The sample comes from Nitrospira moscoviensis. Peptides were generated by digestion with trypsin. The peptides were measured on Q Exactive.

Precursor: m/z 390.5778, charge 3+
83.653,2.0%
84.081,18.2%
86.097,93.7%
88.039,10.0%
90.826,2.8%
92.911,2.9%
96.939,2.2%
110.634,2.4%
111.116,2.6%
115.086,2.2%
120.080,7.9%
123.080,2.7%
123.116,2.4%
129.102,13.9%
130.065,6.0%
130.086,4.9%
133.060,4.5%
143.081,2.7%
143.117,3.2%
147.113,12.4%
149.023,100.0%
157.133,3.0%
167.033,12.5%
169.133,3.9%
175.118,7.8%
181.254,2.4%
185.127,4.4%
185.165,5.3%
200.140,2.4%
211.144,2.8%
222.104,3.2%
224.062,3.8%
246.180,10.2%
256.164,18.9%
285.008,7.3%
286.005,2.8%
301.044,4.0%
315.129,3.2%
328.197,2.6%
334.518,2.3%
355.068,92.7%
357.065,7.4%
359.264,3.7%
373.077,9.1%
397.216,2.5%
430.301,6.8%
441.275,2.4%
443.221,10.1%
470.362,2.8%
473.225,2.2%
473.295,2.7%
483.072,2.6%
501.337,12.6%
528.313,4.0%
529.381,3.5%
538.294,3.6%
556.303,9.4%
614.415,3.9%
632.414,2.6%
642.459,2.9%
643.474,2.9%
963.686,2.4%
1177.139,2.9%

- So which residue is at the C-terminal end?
  Lysine, i.e. K.

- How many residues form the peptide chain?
  A total of 11 residues.

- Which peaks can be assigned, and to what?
  L/I immonium 86.097, internal-LAA 256.164, K-NH3 immonium 84.081, y1-H2O 129.102, y5 501.337, y1 147.113, y2 246.180, b4 443.221, D immonium 88.039, b5 556.303, y4 430.301, y1-NH3 130.086, a5 528.313, y6 614.415, y3 359.264, b5-H2O 538.294, internal-AQD 315.129, b3 328.197, b2 200.140

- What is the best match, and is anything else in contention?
  KAQDLLAALVK (prob. 0.99)